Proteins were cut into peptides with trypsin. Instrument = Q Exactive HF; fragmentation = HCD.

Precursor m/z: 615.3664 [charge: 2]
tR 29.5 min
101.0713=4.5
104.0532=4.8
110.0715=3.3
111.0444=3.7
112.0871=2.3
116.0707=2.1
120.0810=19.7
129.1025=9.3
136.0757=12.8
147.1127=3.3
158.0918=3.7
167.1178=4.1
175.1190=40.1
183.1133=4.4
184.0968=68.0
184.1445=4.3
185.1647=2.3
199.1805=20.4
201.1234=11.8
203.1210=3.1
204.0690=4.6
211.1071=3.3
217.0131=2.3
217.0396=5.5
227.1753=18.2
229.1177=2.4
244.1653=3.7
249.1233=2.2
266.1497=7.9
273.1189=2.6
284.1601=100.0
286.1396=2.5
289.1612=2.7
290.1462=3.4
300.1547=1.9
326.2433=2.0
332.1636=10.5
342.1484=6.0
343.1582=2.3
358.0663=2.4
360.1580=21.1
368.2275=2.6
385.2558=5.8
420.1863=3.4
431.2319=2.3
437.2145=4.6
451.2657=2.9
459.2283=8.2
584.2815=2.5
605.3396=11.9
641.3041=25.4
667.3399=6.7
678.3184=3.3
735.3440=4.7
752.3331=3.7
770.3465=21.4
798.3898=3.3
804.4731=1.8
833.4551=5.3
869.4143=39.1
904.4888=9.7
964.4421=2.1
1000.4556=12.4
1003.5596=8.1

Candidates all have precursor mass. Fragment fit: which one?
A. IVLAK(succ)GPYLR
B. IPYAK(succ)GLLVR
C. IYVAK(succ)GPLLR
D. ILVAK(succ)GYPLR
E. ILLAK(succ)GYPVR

Candidate D, ILVAK(succ)GYPLR. b and y ions that find a matching peak: 6 for A, 1 for B, 1 for C, 8 for D and 3 for E.

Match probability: 90%
Peaks accounted for:
112.0871,imm. R-NH3
136.0757,imm. Y
158.0918,y1-NH3
175.1190,y1
199.1805,a2
227.1753,b2
326.2433,b3
368.2275,y3-NH3
385.2558,y3
431.2319,int. GYPL
605.3396,y5
833.4551,y6
904.4888,y7
1003.5596,y8